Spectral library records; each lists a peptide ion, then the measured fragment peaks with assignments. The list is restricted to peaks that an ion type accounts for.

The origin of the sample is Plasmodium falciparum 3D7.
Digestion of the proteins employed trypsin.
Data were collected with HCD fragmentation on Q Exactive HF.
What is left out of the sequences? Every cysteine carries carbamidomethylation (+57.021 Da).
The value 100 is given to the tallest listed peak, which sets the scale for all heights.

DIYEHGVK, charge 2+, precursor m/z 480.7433
Mz=201.124 | relInt=100 | assignment=a2+
Mz=86.097 | relInt=39 | assignment=immonium L/I
Mz=732.370 | relInt=28 | assignment=y6+
Mz=136.076 | relInt=20 | assignment=immonium Y
Mz=440.263 | relInt=18 | assignment=y4+
Mz=110.072 | relInt=15 | assignment=immonium H
Mz=147.113 | relInt=15 | assignment=y1+
Mz=129.103 | relInt=14 | assignment=y1-H2O+
Mz=84.081 | relInt=13 | assignment=immonium K-NH3
Mz=130.087 | relInt=12 | assignment=y1-NH3+
Mz=88.040 | relInt=11 | assignment=a1+
Mz=72.082 | relInt=9 | assignment=immonium V
Mz=303.203 | relInt=9 | assignment=y3+
Mz=487.196 | relInt=8 | assignment=YEHG internal
Mz=569.306 | relInt=7 | assignment=y5+
Mz=430.172 | relInt=7 | assignment=YEH internal
Mz=229.118 | relInt=6 | assignment=b2+
Mz=294.156 | relInt=6 | assignment=HGV internal
Mz=195.089 | relInt=6 | assignment=HG internal
Mz=366.690 | relInt=4 | assignment=y6++
Mz=551.294 | relInt=3 | assignment=y5-H2O+
Mz=265.119 | relInt=3 | assignment=YE-CO internal
Mz=267.109 | relInt=2 | assignment=EH internal
Mz=276.147 | relInt=2 | assignment=y5-H2O++
Mz=324.131 | relInt=2 | assignment=EHG internal
Mz=211.109 | relInt=2 | assignment=b2-H2O+
Mz=412.162 | relInt=2 | assignment=YEH-H2O internal
Mz=714.355 | relInt=2 | assignment=y6-H2O+
Mz=102.055 | relInt=2 | assignment=immonium E
Mz=423.198 | relInt=2 | assignment=EHGV internal
Mz=246.181 | relInt=2 | assignment=y2+
Mz=84.045 | relInt=2 | assignment=immonium E-H2O
Mz=306.120 | relInt=1 | assignment=EHG-H2O internal
Mz=715.309 | relInt=1 | assignment=b6+
Mz=293.115 | relInt=1 | assignment=YE internal
Mz=422.251 | relInt=1 | assignment=y4-H2O+
Est. probability: 0.99

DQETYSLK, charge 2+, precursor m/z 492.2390
Mz=88.040 | relInt=100 | assignment=a1+
Mz=147.113 | relInt=81 | assignment=y1+
Mz=86.097 | relInt=69 | assignment=immonium L/I
Mz=129.103 | relInt=64 | assignment=y1-H2O+
Mz=347.229 | relInt=59 | assignment=y3+
Mz=136.076 | relInt=58 | assignment=immonium Y
Mz=84.081 | relInt=49 | assignment=immonium K-NH3
Mz=244.093 | relInt=48 | assignment=b2+
Mz=227.067 | relInt=42 | assignment=b2-NH3+
Mz=84.045 | relInt=40 | assignment=immonium E-H2O
Mz=740.383 | relInt=39 | assignment=y6+
Mz=130.087 | relInt=38 | assignment=y1-NH3+
Mz=260.197 | relInt=38 | assignment=y2+
Mz=611.342 | relInt=37 | assignment=y5+
Mz=510.293 | relInt=29 | assignment=y4+
Mz=102.056 | relInt=23 | assignment=immonium E
Mz=226.083 | relInt=17 | assignment=b2-H2O+
Mz=74.061 | relInt=15 | assignment=immonium T
Mz=722.367 | relInt=14 | assignment=y6-H2O+
Mz=851.417 | relInt=12 | assignment=y7-NH3+
Mz=334.142 | relInt=12 | assignment=TYS-H2O internal
Mz=101.071 | relInt=10 | assignment=immonium Q
Mz=352.152 | relInt=8 | assignment=TYS internal
Mz=216.098 | relInt=8 | assignment=a2+
Mz=425.720 | relInt=7 | assignment=y7-H2O++
Mz=242.186 | relInt=5 | assignment=y2-H2O+
Est. probability: 0.99